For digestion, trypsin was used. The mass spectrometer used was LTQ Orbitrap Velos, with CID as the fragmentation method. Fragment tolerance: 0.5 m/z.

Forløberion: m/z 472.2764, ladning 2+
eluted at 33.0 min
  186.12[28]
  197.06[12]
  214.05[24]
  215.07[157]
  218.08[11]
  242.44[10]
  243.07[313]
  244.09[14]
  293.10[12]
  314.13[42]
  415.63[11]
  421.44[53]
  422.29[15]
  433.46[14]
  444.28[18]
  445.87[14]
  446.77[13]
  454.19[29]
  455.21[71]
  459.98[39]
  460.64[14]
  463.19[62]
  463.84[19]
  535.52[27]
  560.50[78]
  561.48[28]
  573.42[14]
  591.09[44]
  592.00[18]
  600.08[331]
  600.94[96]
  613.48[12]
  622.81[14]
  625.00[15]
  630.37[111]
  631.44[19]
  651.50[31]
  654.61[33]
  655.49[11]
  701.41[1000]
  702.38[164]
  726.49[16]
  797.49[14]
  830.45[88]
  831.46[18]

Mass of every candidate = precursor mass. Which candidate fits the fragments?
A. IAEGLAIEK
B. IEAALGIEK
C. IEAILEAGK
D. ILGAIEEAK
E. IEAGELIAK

IEAGELIAK (E). b and y ions matched in the spectrum: 7 for A, 8 for B, 7 for C, 5 for D and 12 for E.

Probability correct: 99%
Fragment ions:
630.37  y6
701.41  y7
830.45  y8
243.07  b2
314.13  b3
215.07  a2
463.19  prec-18(2+)
631.44  y6 iso1
702.38  y7 iso1
831.46  y8 iso1